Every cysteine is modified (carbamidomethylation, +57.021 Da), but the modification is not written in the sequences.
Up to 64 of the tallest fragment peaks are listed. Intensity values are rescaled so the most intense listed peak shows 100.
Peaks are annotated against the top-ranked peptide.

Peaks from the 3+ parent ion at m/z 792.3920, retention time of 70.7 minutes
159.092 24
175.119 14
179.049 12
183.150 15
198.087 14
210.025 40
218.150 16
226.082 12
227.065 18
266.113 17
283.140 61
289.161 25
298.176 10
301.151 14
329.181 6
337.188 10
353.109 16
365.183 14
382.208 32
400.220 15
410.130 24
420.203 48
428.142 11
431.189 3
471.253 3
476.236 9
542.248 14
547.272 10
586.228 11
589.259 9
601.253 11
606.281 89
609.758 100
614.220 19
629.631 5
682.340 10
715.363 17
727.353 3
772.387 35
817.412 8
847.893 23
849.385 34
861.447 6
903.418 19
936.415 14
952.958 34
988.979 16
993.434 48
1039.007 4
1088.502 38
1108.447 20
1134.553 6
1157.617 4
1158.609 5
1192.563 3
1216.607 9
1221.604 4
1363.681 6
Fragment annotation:
- 218.150: y2 +AK
- 476.236: y4 +EE
- 547.272: y5 +A
- 715.363: y7 +PA
- 772.387: y8 +G
- 903.418: y9 +M
- 1088.502: y11 +GQ
- 1216.607: y12 +K
- 1363.681: y13 +F
- 682.340: y13++
- 847.893: y16++ +SED
- 952.958: y18++ +PL
- 301.151: b2 +EK[+43.0058]
- 400.220: b3 +V
- 471.253: b4 +A
- 329.181: y3-H2O
- 283.140: b2-H2O
- 382.208: b3-H2O
- 298.176: int. PLS
- 542.248: int. PLSED
Putative IDs:
  EK[+43.0058]VAPLSEDFKGQMGPAAEEAK	moderate
  [+43.0058]-EKVAPLSEDFKGQMGPAAEEAK	very low
Observed mass: 2374.154 Da

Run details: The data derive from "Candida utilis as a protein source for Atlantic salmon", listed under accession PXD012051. Material from Salmo salar was analysed. Sample details: material: blood plasma. The peptides result from digestion with trypsin. Analysis was carried out on Q Exactive.